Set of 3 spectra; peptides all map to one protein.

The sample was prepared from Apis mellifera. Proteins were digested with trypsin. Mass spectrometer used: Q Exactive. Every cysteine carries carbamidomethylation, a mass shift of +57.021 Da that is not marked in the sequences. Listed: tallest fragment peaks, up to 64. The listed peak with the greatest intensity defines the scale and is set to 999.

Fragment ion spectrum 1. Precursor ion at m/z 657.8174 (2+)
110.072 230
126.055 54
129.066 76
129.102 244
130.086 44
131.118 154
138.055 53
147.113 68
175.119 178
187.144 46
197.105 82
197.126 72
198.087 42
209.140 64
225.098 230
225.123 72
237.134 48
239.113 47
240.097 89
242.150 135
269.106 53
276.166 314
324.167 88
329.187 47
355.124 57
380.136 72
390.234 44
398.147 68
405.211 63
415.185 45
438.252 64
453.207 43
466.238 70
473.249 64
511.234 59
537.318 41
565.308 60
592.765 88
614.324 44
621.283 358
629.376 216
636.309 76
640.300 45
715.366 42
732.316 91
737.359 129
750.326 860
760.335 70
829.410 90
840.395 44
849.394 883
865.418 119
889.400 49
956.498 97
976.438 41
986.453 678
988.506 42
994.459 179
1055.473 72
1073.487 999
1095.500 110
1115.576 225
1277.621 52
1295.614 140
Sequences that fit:
1) LQSHVESEETR, very strong
Peak labels:
y9	1073.49
y7	849.39
y6	750.33
y8	986.45
y5	621.28
y2	276.17
internal SH	225.10
imm. H	110.07
y1	175.12
b2	242.15
y6-H2O	732.32
y10-NH3++	592.77
internal SHV	324.17
b2-NH3	225.12
y9-H2O	1055.47
b4	466.24
internal HV-CO	209.14
y3	405.21
b5	565.31
b9-H2O++	511.23
internal HV	237.13
internal SHVE	453.21

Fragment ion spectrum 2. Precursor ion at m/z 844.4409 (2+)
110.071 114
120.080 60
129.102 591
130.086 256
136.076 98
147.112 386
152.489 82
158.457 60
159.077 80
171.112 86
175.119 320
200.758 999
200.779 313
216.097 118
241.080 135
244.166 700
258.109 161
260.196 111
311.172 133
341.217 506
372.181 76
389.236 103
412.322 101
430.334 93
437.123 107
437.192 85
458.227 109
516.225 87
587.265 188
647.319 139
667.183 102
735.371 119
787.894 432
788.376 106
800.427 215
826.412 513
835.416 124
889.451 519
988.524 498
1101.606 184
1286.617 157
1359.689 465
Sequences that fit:
1) ISQEELVNKEEELK, very strong
Peak labels:
y1-H2O	129.10
y7	889.45
y8	988.52
y11	1359.69
y13++	787.89
y1	147.11
y1-NH3	130.09
b5	587.27
y9	1101.61
y5	647.32
b3-H2O	311.17
y12-H2O++	735.37
y2	260.20
b4	458.23
y3	389.24
internal KEEE	516.23

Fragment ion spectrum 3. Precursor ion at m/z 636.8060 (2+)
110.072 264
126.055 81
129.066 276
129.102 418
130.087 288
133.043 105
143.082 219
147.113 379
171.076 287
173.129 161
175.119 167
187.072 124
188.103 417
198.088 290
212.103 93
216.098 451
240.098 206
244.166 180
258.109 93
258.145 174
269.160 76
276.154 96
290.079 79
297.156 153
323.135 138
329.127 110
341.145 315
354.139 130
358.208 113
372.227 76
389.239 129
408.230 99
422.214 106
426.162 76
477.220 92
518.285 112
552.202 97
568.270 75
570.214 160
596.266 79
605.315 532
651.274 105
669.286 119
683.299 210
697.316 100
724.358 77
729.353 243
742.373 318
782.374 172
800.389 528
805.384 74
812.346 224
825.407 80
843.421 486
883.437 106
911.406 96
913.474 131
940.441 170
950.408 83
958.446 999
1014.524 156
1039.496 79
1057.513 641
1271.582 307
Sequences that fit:
1) NTVDTHSELEK, very strong
Peak labels:
y8	958.45
y9	1057.51
y5	605.32
y7	843.42
b2	216.10
y1-H2O	129.10
a2	188.10
y1	147.11
y6	742.37
b2-H2O	198.09
y1-NH3	130.09
imm. H	110.07
y2-H2O	258.15
y8-H2O	940.44
b3-H2O	297.16
internal DTH	354.14
y3	389.24
y4	518.29
y7++	422.21
b6-NH3	651.27
y2	276.15
y7-H2O	825.41
y6-H2O	724.36

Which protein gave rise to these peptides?
Kinectin isoform X1 (LOC409414, A0A7M7L2R2).

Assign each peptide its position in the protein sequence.
ISQEELVNKEEELK (626-639), NTVDTHSELEK (968-978), LQSHVESEETR (1004-1014).

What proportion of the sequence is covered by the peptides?
36 of 1272 residues, which is 3%.